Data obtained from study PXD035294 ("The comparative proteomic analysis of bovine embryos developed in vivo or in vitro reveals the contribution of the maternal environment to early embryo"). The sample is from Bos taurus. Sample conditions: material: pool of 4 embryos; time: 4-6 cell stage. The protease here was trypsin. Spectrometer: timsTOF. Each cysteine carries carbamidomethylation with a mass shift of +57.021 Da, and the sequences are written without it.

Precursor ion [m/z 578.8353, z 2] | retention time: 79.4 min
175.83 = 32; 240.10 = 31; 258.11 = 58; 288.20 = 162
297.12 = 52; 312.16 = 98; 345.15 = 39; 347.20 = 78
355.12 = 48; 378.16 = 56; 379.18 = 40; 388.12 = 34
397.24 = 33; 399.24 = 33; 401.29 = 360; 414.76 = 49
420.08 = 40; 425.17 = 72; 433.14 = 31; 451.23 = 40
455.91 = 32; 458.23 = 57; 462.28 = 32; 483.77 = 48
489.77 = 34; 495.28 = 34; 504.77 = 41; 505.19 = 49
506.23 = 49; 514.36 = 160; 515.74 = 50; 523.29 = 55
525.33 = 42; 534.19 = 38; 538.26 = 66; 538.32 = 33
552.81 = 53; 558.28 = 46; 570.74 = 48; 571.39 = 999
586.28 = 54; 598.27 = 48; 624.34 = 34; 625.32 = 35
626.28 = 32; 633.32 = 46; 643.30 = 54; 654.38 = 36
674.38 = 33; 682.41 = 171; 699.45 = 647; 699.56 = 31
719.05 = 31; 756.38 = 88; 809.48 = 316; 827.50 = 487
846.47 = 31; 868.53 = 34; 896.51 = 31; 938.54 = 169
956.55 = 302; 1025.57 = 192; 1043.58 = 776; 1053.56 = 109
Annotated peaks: 288.20 -> y2, 401.29 -> y3, 514.36 -> y4, 571.39 -> y5, 699.45 -> y6, 827.50 -> y7, 956.55 -> y8, 1043.58 -> y9, 458.23 -> b4, 586.28 -> b5, 643.30 -> b6, 756.38 -> b7, 682.41 -> y6-NH3, 938.54 -> y8-H2O, 1025.57 -> y9-H2O, 312.16 -> b3-H2O, 626.28 -> b6-NH3, 240.10 -> int(EQ-H2O), 258.11 -> int(EQ)
Possible identities:
#1 LSEQQGLLLR (99%)
Mods: none
Precursor mass error: -4.4 ppm
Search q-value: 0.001
From protein: Major vault protein (MVP, Q3SYU9)
Position in protein: 326-335
Observed mass: 1155.656 Da
Peptide ends: one end was not made by the enzyme
Order not fixed by the main ion series: L9-R10